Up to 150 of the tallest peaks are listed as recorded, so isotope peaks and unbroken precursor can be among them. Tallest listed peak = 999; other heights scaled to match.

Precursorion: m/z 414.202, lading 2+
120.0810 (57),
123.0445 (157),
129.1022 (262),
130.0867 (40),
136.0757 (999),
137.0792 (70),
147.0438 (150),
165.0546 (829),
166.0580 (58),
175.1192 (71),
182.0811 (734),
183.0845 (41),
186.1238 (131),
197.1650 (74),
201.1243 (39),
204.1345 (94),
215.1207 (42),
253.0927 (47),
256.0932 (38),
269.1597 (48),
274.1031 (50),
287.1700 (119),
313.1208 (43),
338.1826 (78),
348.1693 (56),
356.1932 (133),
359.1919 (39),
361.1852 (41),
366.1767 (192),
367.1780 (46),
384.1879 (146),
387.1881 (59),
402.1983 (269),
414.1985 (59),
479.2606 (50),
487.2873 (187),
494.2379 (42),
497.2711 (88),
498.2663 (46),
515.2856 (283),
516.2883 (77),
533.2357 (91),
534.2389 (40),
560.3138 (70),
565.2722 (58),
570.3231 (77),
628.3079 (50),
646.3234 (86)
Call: KGTDIMY [98%]
Mods: none
Formula: C36H58N8O12S
Theoretical neutral mass: 826.3895 Da
Matched intensity: 54%
From protein: ADP/ATP translocase 2 (Slc25a5, P51881)
Species: Mus musculus
Precursor neutral mass: 826.389 Da
Peptide ends: one end was not made by the enzyme
Order not shown by the fragments: K1-G2
Fragment matches: y(1) 182.0811 | y(2) 313.1208 | b(2) 186.1238 | b(3) 287.1700 | b(4) 402.1983 | b(5) 515.2856 | b(6) 646.3234 | b(3)-H2O 269.1597 | b(4)-H2O 384.1879 | b(5)-H2O 497.2711 | b(6)-H2O 628.3079 | a(5) 487.2873 | int GTD-H2O 256.0932 | int GTD 274.1031 | int GTDI 387.1881 | Y immonium 136.0757 | Y immonium M+1 137.0792 | y(1) M+1 183.0845 | b(5) M+1 516.2883

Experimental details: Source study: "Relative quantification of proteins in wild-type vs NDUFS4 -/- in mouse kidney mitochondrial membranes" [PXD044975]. Sample: Mus musculus. Conditions of this sample: material: kidney mitochondrial membranes; genotype: Ndufs4 knockout (-/-); health: Leigh syndrome model; time: age 4-5 weeks. The proteins had been digested by trypsin. Acquired on Q Exactive HF with HCD.